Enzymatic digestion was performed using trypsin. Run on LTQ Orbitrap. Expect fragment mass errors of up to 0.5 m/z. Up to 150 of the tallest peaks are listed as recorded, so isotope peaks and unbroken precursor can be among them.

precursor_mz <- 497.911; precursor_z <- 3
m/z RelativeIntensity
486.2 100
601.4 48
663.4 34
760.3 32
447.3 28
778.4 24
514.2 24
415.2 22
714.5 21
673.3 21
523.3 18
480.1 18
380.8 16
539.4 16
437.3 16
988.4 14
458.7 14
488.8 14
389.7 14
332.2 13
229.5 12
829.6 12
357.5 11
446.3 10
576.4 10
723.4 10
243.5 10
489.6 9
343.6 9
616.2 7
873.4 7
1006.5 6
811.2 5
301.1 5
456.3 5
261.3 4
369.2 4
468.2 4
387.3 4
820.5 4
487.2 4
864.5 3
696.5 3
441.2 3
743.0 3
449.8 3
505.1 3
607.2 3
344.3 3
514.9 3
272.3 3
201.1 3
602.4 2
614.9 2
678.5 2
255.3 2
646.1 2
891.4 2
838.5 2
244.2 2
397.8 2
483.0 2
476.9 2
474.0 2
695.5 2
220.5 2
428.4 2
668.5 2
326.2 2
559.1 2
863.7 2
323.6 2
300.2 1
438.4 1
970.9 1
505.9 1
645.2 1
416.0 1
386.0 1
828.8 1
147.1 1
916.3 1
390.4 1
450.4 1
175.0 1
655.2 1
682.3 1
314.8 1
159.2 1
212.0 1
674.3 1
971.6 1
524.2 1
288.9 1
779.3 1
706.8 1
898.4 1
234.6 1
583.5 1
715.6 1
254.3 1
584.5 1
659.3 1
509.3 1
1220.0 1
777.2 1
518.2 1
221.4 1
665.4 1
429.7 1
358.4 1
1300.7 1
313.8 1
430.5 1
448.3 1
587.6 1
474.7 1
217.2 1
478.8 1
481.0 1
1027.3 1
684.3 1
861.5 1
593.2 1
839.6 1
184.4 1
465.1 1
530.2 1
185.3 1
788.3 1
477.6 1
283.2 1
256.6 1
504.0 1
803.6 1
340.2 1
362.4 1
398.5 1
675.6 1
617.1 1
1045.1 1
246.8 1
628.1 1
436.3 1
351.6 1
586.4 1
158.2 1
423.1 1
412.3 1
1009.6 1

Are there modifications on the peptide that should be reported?
Nope.

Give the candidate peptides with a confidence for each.
KGNSVDIDSEWNK
Match probability: 90%

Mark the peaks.
y2 261.3
a3 272.3
y5^2+ 332.2
b4-H2O 369.2
y6-H2O^2+ 380.8
b4 387.3
y6^2+ 389.7
b8^2+ 415.2
y7-H2O^2+ 437.3
y7^2+ 446.3
y3 447.3
y3 iso1 448.3
b9-H2O^2+ 449.8
b9^2+ 458.7
b5 486.2
b5 iso1 487.2
b10-H2O^2+ 514.2
b10^2+ 523.3
y4 576.4
b6 601.4
b6 iso1 602.4
b11^2+ 616.2
y5 663.4
b12^2+ or y12-H2O^2+ 673.3
b7-H2O 696.5
b7 714.5
b7 iso1 715.6
y6 778.4
y6 iso1 779.3
b8 829.6
y7 891.4
y8 1006.5